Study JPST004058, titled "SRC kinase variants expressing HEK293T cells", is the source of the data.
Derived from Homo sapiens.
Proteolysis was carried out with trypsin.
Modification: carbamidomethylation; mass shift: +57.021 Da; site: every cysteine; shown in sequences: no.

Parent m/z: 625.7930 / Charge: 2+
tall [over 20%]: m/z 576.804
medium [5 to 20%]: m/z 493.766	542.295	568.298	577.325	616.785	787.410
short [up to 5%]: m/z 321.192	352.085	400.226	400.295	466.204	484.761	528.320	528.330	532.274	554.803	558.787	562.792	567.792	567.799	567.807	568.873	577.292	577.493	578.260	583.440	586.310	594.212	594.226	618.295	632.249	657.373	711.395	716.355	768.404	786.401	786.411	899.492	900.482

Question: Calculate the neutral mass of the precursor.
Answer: In daltons, 1249.571, from (m/z − 1.00728) × 2.

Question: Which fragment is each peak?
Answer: 576.804 -> precursor-H3PO4^2, 542.295 -> y9^2, 616.785 -> precursor-H2O^2, 493.766 -> y8^2, 657.373 -> y5, 786.411 -> y6, 400.226 -> y3, 528.330 -> y4, 899.492 -> y7, 352.085 -> b3, 768.404 -> y6-H2O, 484.761 -> y8-H2O^2, 594.212 -> b5

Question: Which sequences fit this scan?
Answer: S[Phospho]PSIEEKPQR
Chance of being right: 99%

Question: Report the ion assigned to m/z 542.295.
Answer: m/z 542.295 is assigned as y9^2, that is, the last 9 residues (PSIEEKPQR), charge 2+.